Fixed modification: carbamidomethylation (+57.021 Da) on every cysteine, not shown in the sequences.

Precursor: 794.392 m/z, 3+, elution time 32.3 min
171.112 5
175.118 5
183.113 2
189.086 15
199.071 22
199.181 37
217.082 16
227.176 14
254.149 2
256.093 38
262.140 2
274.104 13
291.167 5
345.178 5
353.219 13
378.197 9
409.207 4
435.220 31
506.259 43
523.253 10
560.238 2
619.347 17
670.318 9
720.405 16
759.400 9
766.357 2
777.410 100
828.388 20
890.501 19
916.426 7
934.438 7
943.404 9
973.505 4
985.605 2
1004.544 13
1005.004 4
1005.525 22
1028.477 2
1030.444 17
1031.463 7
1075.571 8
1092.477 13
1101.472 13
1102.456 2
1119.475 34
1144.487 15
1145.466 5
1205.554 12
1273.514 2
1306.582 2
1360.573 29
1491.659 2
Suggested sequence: DTGVGM[Oxidation]TREELTANLGTIAGSGSK 99%
Elemental formula: C96H165N29O39S
Explained intensity: 55%
Order not fixed by the main ion series: D1-T2, G5-E10, G16-T17, G22-K24
Matched peaks: 171.112 [internal-LG] | 189.086 [a2] | 199.071 [b2-H2O] | 217.082 [b2] | 256.093 [b3-H2O] | 274.104 [b3] | 291.167 [y3] | 378.197 [y4] | 435.220 [y5] | 506.259 [y6] | 619.347 [y7] | 759.400 [y9-H2O] | 777.410 [y9] | 890.501 [y10] | 1004.544 [y11] | 1005.004 [y20 2+] | 1075.571 [y12] | 1092.477 [b10] | 1205.554 [b11] | 1306.582 [b12] | 1491.659 [b14]

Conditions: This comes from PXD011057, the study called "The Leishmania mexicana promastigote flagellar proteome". The sample derives from Leishmania mexicana MHOM/GT/2001/U1103. The study defines the protein composition of the Leishmania mexicana promastigote flagellum. Promastigotes were deflagellated by calcium shock and mechanical shearing; isolated flagella and deflagellated cell bodies were each split into detergent-soluble and detergent-insoluble fractions, and the four fractions were compared by label-free spectral index quantitation (SINQ) to find proteins enriched in each. Sample details: run type: fraction series; time: promastigote stage; material: deflagellated cell bodies; extract: detergent-soluble (1% octylglucoside supernatant); fraction: gel slice 3. Enzyme: trypsin. Instrument: Q Exactive.